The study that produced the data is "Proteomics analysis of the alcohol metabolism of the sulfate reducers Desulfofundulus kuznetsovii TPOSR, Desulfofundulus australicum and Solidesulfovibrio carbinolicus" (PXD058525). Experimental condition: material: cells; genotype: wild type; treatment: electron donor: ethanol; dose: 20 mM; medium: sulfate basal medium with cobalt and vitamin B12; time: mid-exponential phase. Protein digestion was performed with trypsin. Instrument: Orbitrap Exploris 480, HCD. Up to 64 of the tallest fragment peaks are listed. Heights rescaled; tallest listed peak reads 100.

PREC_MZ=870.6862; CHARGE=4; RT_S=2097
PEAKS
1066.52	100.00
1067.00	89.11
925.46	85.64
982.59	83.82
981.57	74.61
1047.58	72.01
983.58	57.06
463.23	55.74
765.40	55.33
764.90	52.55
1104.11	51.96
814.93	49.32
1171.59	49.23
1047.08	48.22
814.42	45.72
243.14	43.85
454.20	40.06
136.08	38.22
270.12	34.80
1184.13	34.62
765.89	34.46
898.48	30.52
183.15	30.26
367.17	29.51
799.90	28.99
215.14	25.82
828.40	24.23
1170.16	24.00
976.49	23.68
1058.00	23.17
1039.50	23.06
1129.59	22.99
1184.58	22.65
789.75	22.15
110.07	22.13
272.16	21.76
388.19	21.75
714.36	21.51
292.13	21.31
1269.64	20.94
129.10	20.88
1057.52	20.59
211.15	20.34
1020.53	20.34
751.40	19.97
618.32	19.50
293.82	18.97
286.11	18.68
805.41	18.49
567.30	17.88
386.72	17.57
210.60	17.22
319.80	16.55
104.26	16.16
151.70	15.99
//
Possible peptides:
* EIYQPWHTFKDNVGISTDPIVNPNFISPHN	very likely
Mods: none
Elemental formula: C160H231N41O47
Monoisotopic mass: 3478.6946 Da
Intensity explained: 48%
Backbone bonds with an ion: 11 of 29
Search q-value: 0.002
Protein match: Adenylyl-sulfate reductase subunit alpha (aprA, A0A4P6HRV0)
Protein positions: 510-539
Observed mass: 3478.716 Da
Specificity: one end was not made by the enzyme
Peak assignments: 110.07 -> imm. H, 136.08 -> imm. Y, 183.15 -> int. PI-CO, 211.15 -> int. PI, 215.14 -> a2, 243.14 -> b2, 270.12 -> y2, 292.13 -> int. YQ, 367.17 -> y3, 388.19 -> b3-H2O, 454.20 -> y4, 463.23 -> y8++, 567.30 -> y5, 714.36 -> y6, 814.42 -> b21+++, 828.40 -> y7, 925.46 -> y8, 1039.50 -> y9, 1057.52 -> b18-H2O++, 1058.00 -> b18-NH3++, 1066.52 -> b18++, 1067.00 -> y20-NH3++, 1171.59 -> b20++, 1184.58 -> b9-H2O, 1269.64 -> b22-NH3++